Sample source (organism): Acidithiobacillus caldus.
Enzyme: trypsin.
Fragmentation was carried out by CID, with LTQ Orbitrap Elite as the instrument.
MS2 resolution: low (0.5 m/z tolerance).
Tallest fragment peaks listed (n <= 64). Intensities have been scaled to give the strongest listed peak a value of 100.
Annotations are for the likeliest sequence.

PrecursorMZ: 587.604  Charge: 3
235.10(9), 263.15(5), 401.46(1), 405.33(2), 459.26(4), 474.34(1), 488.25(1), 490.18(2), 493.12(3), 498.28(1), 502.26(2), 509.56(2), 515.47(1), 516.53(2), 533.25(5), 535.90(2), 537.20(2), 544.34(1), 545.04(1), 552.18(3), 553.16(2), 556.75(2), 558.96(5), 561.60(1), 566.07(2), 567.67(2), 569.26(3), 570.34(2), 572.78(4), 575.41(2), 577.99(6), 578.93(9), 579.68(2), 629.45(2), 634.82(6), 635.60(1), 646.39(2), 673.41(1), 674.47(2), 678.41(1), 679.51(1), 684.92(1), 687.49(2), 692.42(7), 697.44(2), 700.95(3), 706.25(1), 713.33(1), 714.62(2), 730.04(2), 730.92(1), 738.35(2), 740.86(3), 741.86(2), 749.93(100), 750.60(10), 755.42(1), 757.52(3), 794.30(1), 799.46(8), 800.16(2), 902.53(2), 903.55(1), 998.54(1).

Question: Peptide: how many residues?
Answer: Residue count: 14.

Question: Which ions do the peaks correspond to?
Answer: 634.82 -> y10++; 692.42 -> y11++; 749.93 -> y12++; 799.46 -> y13++; 263.15 -> b2; 493.12 -> b4; 740.86 -> y12-H2O++; 235.10 -> a2

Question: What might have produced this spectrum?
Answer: YVDDGFFDETIFHR
Conf.: almost certain, 99%

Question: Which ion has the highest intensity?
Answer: m/z: 749.93 | Ion: y12++ | Description: the last 12 residues (DDGFFDETIFHR), charge 2+

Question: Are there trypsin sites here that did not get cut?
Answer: None.